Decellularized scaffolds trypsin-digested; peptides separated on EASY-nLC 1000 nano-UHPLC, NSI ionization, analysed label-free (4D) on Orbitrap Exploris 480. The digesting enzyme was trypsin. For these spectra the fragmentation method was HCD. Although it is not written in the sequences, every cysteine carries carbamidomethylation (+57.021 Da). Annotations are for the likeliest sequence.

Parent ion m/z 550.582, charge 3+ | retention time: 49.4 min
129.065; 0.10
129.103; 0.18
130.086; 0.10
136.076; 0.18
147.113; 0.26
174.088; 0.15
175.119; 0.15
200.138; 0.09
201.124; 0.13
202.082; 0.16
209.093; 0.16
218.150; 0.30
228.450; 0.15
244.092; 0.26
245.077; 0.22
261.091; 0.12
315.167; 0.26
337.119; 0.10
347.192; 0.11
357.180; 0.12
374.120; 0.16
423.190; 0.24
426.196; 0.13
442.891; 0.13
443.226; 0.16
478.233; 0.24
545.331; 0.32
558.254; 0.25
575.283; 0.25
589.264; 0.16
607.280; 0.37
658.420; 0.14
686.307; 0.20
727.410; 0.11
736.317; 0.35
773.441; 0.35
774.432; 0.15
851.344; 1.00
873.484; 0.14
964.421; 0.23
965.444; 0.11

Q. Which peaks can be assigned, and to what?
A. 129.103 (y_1-H2O); 130.086 (y_1-NH3); 147.113 (y_1); 174.088 (a_2); 200.138 (y_2-H2O); 201.124 (y_2-NH3); 202.082 (b_2); 218.150 (y_2); 244.092 (int(QD)); 245.077 (int(DE)); 261.091 (int(EM)); 315.167 (b_3); 347.192 (y_3); 374.120 (int(DEE)); 426.196 (b_4-NH3); 443.226 (b_4); 478.233 (y_4); 558.254 (b_5); 589.264 (y_5-H2O); 607.280 (y_5); 686.307 (b_6); 736.317 (y_6); 851.344 (y_7); 964.421 (y_8)

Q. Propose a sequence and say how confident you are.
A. {"NSLQDQLDEEMEAK": "99%"}

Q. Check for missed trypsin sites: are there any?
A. There are none.

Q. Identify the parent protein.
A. Myosin heavy chain 11 (Myh11, A0A8I5ZNN9), residues 1353 to 1366.

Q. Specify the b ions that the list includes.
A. b2, b3, b4, b5 and b6.